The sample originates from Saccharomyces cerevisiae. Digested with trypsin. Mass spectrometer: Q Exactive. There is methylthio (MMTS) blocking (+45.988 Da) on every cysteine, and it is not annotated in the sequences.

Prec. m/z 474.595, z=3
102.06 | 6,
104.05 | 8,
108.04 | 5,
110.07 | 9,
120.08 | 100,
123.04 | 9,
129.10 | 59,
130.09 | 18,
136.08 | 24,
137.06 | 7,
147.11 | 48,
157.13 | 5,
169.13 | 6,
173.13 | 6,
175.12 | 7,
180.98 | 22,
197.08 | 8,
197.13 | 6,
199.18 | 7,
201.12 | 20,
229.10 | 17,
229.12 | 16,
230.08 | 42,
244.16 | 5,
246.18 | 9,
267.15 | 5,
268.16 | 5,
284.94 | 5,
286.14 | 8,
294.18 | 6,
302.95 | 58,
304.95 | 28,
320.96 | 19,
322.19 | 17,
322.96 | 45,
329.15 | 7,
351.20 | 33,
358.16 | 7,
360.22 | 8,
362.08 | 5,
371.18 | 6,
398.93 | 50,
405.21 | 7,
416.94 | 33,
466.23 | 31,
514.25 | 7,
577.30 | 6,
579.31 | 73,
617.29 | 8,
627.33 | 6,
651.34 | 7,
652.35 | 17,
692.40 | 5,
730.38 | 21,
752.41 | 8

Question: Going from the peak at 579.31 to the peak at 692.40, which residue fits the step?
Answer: The gap is 113.09, which matches leucine or isoleucine (L/I), residue mass 113.08.

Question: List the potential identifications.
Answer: MKVEELIIDGFK
Chance of being right: 99%

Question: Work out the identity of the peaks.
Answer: 147.11 y1+, 294.18 y2+, 351.20 y3+, 466.23 y4+, 579.31 y5+, 692.40 y6+, 617.29 b5+, 730.38 b6+, 129.10 y1-H2O+, 130.09 y1-NH3+, 286.14 internal IDG, 358.16 internal VEE, 102.06 immonium E, 104.05 immonium M, 120.08 immonium F